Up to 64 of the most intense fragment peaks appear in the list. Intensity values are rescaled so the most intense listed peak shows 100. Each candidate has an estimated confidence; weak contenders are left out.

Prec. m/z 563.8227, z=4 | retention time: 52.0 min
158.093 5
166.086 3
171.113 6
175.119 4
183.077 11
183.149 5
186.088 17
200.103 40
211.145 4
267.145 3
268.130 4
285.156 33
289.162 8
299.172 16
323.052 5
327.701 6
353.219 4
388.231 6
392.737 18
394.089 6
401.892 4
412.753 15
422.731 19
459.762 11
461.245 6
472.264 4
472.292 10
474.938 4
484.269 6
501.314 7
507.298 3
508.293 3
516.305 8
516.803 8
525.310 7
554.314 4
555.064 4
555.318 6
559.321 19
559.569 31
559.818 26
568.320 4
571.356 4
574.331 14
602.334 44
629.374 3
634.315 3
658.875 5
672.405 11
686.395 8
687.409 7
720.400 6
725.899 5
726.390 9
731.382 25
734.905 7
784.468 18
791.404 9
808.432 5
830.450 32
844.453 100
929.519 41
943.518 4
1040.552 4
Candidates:
- QPRPVTEKLPANHPLLTGQR, high, 90%
Chemical formula: C99H166N32O28
Error: +3.0 ppm
Explained intensity: 36%
Bond coverage: 8 of 19
Protein match: V-type proton ATPase catalytic subunit A isoform 2 (Vha68-2, Q27331)
Location: 210-229
Organism: Drosophila melanogaster
Measured neutral mass: 2251.262 Da
Order taken from the database: Q1-E7, P10-H13, T17-Q19
Peak identities:
y1	175.119
y4	461.245
y5	574.331
y6	687.409
y7	784.468
y7²⁺	392.737
y11²⁺	602.334
y11³⁺	401.892
y12²⁺	658.875
b7	808.432
b9²⁺	525.310
b13²⁺	734.905
y1-NH3	158.093
b7-NH3	791.404
b8-H2O²⁺	459.762
b9-H2O²⁺	516.305
b13-H2O²⁺	725.899
b13-NH3²⁺	726.390
precursor-H2O⁴⁺	559.321
precursor-NH3⁴⁺	559.569
internal PVTEK	555.318
b9-H2O²⁺ 13C	516.803
precursor-NH3⁴⁺ 13C	559.818

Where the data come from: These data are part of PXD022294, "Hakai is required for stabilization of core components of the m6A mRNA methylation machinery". The origin of the sample is Drosophila melanogaster. Sample conditions: strain: S2R+; material: cells; silac mix: Hakai knockdown (heavy) vs lacZ control knockdown (light), forward. The protease used was trypsin. Acquired on Q Exactive Plus with HCD.